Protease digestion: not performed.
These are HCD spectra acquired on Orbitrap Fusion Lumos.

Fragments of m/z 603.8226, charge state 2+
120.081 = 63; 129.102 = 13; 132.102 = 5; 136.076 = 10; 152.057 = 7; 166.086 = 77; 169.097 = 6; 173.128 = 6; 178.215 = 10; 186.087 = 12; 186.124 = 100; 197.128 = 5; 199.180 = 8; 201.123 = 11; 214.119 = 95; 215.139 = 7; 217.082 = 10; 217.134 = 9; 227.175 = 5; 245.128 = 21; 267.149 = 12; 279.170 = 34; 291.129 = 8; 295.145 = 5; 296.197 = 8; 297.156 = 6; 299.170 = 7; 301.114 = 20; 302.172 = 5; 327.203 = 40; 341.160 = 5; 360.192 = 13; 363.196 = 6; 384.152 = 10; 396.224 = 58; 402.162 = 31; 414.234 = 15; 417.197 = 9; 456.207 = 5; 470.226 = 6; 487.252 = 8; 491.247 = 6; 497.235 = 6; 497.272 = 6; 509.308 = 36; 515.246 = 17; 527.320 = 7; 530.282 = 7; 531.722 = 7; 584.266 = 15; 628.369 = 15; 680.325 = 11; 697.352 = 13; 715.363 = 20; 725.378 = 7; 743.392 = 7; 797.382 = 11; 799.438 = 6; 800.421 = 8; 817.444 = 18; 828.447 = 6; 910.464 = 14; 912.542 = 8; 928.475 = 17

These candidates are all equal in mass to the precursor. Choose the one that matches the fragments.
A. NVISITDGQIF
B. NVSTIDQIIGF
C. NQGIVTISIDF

(A)

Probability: 99%
Marked peaks: 186.124 [a2], 214.119 [b2], 166.086 [y1], 120.081 [Imm-F], 396.224 [b4-18], 327.203 [b3], 509.308 [b5-18], 279.170 [y2], 402.162 [internal TDGQ], 301.114 [internal DGQ], 928.475 [b9], 414.234 [b4], 628.369 [b6], 910.464 [b9-18], 186.087 [internal GQ], 680.325 [y6], 201.123 [internal IS], 217.082 [internal TD], 417.197 [internal SITD], 800.421 [b8], 215.139 [internal IT], 743.392 [b7], 527.320 [b5], 299.170 [internal GQI], 725.378 [b7-18], 173.128 [internal IS-28], 197.128 [internal IT-18], 302.172 [internal SIT]